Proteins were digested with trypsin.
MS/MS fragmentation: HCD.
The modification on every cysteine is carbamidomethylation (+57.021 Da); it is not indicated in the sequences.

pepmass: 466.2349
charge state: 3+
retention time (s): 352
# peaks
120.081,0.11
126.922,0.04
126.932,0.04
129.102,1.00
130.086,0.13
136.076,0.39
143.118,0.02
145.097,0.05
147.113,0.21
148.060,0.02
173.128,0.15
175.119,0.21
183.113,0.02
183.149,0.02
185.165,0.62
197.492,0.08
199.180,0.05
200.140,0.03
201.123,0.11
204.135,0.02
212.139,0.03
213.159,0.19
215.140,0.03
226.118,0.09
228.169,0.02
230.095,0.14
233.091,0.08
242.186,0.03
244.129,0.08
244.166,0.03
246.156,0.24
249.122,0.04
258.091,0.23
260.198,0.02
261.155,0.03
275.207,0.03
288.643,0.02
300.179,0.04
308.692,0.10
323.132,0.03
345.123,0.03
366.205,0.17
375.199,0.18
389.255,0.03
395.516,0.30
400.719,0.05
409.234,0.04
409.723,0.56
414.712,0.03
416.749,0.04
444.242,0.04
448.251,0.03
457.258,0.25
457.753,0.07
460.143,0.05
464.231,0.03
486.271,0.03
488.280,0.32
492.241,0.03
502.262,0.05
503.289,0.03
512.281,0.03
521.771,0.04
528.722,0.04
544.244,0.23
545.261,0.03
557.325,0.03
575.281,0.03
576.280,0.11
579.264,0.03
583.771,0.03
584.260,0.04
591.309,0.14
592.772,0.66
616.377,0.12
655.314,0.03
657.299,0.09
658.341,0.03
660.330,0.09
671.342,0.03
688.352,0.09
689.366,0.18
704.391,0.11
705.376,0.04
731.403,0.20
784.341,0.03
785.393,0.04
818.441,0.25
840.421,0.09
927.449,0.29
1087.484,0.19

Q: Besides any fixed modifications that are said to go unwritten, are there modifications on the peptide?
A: No, nothing to report.

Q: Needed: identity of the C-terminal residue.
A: Lysine, written K.

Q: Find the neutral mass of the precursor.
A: Applying (m/z − 1.00728) × 3 yields 1395.683 Da.

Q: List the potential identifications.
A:
  VLPCSSSYNNKK	99%

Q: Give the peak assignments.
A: y1 at 147.11, y2 at 275.21, y3 at 389.26, y4 at 503.29, y7 at 840.42, y8 at 927.45, y8^2 at 464.23, y9 at 1087.48, y9^2 at 544.24, y10^2 at 592.77, y10^3 at 395.52, b2 at 213.16, y1-H2O at 129.10, y1-NH3 at 130.09, y4-NH3 at 486.27, y10-H2O^2 at 583.77, y10-NH3^2 at 584.26, a2 at 185.17, int(PCS) at 345.12, Imm-Y at 136.08
Apparently also in the isolation window: LSDKLEAR [z=2] - y1 at 175.12, b2 at 201.12, y2 at 246.16, y3 at 375.20, b4 at 444.24, y4 at 488.28, b5 at 557.33, y5 at 616.38, y6 at 731.40, y7 at 818.44